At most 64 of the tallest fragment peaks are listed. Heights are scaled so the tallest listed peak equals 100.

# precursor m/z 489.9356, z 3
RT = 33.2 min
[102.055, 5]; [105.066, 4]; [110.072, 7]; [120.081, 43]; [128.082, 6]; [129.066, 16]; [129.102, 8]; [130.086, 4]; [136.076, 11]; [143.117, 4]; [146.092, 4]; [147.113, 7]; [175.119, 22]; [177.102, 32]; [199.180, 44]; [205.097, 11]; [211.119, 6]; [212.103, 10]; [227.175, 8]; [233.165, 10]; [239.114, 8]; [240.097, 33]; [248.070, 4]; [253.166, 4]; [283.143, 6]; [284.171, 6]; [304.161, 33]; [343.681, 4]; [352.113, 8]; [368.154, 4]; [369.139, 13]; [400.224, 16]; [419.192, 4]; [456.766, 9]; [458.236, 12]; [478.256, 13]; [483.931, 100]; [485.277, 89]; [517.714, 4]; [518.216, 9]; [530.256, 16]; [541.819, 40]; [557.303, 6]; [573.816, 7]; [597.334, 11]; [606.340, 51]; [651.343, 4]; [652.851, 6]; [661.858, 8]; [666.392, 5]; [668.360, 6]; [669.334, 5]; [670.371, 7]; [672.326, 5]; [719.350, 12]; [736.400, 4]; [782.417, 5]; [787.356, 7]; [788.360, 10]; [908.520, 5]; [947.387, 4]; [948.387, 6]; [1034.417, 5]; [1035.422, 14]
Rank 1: QQELGLLRPEER
Reliability: near certain, 99%
Lower-ranked matches: none
Modifications: none
Matched intensity: 55%
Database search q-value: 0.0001
From protein: Toxofilin (TGGT1_214080, A0A125YQJ5)
Protein positions: 69-80
Neutral mass: 1466.785 Da
Order taken from the database: P9-E10
Interpreted peaks: immonium E at 102.055; y1 at 175.119; b2-H2O at 239.114; b2-NH3 at 240.097; y2 at 304.161; y5 2+ at 343.681; b3-H2O at 368.154; b3-NH3 at 369.139; y6 2+ at 400.224; y7 2+ at 456.766; precursor-H2O 3+ at 483.931; y8 2+ at 485.277; y4 at 530.256; y9 2+ at 541.819; b10-H2O 2+ at 573.816; y10-H2O 2+ at 597.334; y10 2+ at 606.340; b6-H2O at 651.343; y11-NH3 2+ at 661.858; y5-NH3 at 669.334; y11 2+ at 670.371; y6-NH3 at 782.417
Probably mixed in: LIGFSC(+57.02)DDVSSHK (3+, m/z 488.90): y1 at 147.113; b2 at 227.175; y2 at 284.171; y4 at 458.236; y5 at 557.303; y6 at 672.326; y7 at 787.356; y8 at 947.387; y9 at 1034.417

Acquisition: Material from Toxoplasma gondii GT1 was analysed. Toxoplasma gondii tachyzoites with the rhoptry kinase RON13 knocked down were compared with parental parasites. RON4 was immunoprecipitated and analysed by mass spectrometry to study the RON complex. The study aims to show how RON13 affects phosphorylation and invasion. The protease here was trypsin. Run on Q Exactive Plus.